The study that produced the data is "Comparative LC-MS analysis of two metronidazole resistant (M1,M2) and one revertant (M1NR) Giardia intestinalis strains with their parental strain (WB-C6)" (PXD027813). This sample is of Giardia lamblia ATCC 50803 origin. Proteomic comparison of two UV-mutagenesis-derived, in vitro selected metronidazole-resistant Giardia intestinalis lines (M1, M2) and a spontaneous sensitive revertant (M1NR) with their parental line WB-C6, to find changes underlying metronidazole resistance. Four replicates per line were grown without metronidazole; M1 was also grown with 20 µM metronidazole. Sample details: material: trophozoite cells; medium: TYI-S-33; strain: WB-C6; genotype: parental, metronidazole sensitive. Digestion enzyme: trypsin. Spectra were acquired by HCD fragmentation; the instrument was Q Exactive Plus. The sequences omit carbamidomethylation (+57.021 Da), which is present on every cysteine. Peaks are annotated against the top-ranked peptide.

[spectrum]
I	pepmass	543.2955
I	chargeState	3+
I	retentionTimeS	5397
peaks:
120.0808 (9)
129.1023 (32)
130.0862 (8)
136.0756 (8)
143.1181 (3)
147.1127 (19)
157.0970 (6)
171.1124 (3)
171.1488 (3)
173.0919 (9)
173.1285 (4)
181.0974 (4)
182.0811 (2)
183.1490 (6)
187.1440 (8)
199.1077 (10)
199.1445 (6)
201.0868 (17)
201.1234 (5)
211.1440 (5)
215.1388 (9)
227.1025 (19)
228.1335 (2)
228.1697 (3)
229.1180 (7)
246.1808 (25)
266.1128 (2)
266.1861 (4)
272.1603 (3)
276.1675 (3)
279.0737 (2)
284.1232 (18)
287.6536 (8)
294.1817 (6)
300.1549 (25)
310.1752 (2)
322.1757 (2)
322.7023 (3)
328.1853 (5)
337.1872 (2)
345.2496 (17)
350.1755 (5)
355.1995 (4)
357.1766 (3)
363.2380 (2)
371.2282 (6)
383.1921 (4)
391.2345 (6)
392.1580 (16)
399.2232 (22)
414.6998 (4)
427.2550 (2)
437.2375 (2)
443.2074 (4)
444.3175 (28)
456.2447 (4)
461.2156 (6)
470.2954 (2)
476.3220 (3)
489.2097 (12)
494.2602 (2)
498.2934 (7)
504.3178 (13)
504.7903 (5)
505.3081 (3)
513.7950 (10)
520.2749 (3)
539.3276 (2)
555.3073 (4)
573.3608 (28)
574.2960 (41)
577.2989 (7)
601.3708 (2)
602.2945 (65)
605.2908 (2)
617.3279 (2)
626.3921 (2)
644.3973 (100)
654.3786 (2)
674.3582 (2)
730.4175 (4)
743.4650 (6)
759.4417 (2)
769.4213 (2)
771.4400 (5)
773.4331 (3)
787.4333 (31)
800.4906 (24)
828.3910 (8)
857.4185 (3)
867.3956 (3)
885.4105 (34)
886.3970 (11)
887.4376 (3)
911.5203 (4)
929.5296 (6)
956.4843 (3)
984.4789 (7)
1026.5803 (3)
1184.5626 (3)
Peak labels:
* 129.1023 = y1-H2O+
* 130.0862 = y1-NH3+
* 143.1181 = internal-VA-CO
* 147.1127 = y1+
* 157.0970 = internal-GV
* 171.1124 = internal-VA
* 171.1488 = internal-VV-CO
* 173.0919 = internal-AE-CO
* 173.1285 = y3++
* 183.1490 = a2+
* 199.1077 = internal-PE-CO
* 199.1445 = internal-VV
* 201.0868 = internal-AE
* 201.1234 = internal-EV-CO
* 211.1440 = b2+
* 227.1025 = internal-PE
* 228.1335 = internal-GVA
* 228.1697 = y2-H2O+
* 229.1180 = internal-EV
* 246.1808 = y2+
* 266.1128 = internal-PEG-H2O
* 279.0737 = internal-PT[+79.9663]
* 284.1232 = internal-PEG
* 294.1817 = b3-H3PO4+
* 300.1549 = internal-VAE
* 310.1752 = internal-EVV-H2O
* 322.7023 = y6++
* 328.1853 = internal-EVV
* 345.2496 = y3+
* 357.1766 = internal-EGVA
* 383.1921 = internal-PEGV
* 391.2345 = b4-H3PO4+
* 392.1580 = b3+
* 399.2232 = internal-VAEV
* 427.2550 = internal-EVVV
* 437.2375 = internal-PLPE
* 444.3175 = y4+
* 461.2156 = a4+
* 489.2097 = b4+
* 494.2602 = internal-PLPEG
* 504.3178 = b5-H3PO4+
* 504.7903 = y10-H2O++
* 513.7950 = y10++
* 573.3608 = y5+
* 574.2960 = a5+
* 601.3708 = b6-H3PO4+
* 602.2945 = b5+
* 626.3921 = y6-H2O+
* 644.3973 = y6+
* 730.4175 = b7-H3PO4+
* 743.4650 = y7+
* 787.4333 = b8-H3PO4+
* 800.4906 = y8+
* 828.3910 = b7+
* 857.4185 = a8+
* 867.3956 = b8-H2O+
* 885.4105 = b8+
* 911.5203 = y9-H2O+
* 929.5296 = y9+
* 956.4843 = a9+
* 984.4789 = b9+
* 1026.5803 = y10+
* 1184.5626 = b11+
Candidate peptides:
1. IPT[+79.9663]PLPEGVAEVVVK, 90%
2. PIT[+79.9663]PLPEGVAEVVVK, 5%
Elemental formula: C72H123N16O24P; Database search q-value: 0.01; Protein: Kinase, NEK (GL50803_0015411, A8BH24); Precursor neutral mass: 1626.865 Da; Residues whose order the peaks leave open: I1-P2